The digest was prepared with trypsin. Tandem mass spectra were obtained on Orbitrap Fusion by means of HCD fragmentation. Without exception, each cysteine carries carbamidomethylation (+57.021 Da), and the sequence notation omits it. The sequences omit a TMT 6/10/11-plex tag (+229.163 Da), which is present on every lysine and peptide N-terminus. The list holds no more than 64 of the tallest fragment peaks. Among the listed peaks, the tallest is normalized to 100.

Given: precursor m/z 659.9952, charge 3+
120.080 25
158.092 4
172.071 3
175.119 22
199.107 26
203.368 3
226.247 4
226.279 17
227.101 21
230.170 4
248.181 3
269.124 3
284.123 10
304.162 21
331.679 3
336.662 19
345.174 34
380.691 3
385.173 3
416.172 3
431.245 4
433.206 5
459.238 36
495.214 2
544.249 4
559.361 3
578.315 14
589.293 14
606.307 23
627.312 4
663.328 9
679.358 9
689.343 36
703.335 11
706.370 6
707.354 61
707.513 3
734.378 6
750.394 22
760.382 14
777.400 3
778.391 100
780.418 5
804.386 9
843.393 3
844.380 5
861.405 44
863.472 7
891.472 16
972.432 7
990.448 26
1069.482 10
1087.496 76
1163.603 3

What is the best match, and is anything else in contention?
DNFTAIPEGTNGVEER - very strong

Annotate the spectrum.
175.12,y1
304.16,y2
433.21,y3
589.29,y5
703.34,y6
804.39,y7
861.41,y8
990.45,y9
1087.50,y10
544.25,y10++
459.24,b2
606.31,b3
707.35,b4
778.39,b5
891.47,b6
158.09,y1-NH3
416.17,y3-NH3
843.39,y8-H2O
844.38,y8-NH3
972.43,y9-H2O
1069.48,y10-H2O
627.31,y12-H2O++
689.34,b4-H2O
431.25,a2
578.32,a3
679.36,a4
750.39,a5
172.07,int. NG
199.11,int. PE-CO
227.10,int. PE
284.12,int. PEG
385.17,int. PEGT
120.08,imm. F
230.17,whole tag

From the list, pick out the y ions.
y1, y2, y3, y5, y6, y7, y8, y9 and y10.

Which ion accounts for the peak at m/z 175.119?
The peak at m/z 175.119 is assigned to y1, which represents the last residue (R), charge 1+.

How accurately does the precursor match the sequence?
Calc. m/z 659.9954, error -0.2 ppm.

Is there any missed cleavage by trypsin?
No missed sites.